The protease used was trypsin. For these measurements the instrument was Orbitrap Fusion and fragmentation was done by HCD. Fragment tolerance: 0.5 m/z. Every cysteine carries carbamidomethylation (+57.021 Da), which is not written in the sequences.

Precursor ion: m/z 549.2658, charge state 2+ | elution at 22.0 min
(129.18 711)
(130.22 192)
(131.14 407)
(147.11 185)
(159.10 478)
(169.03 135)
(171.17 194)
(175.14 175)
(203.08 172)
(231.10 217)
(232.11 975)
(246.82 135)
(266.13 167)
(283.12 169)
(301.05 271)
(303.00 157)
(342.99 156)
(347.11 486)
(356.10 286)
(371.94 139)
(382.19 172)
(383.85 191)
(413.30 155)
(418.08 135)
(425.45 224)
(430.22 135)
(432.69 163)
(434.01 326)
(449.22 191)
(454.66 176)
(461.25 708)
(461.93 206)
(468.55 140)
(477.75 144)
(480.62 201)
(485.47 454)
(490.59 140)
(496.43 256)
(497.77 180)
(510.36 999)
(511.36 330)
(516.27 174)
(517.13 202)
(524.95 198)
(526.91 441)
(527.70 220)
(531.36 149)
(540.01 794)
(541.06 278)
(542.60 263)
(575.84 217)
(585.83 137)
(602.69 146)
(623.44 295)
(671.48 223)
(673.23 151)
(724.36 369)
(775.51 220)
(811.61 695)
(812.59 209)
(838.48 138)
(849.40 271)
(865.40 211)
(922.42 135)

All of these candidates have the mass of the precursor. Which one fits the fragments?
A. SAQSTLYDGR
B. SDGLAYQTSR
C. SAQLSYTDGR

A, namely SAQSTLYDGR.

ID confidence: 0.99
Labelled peaks: a2 at 131.14, b2 at 159.10, y1 at 175.14, y2 at 232.11, y3 at 347.11, b4-18 at 356.10, y4 at 510.36, y4+i at 511.36, parent-18(2+) at 540.01, y5 at 623.44, y6 at 724.36, y7 at 811.61, y7+i at 812.59, b8-17 at 849.40, y8-17 at 922.42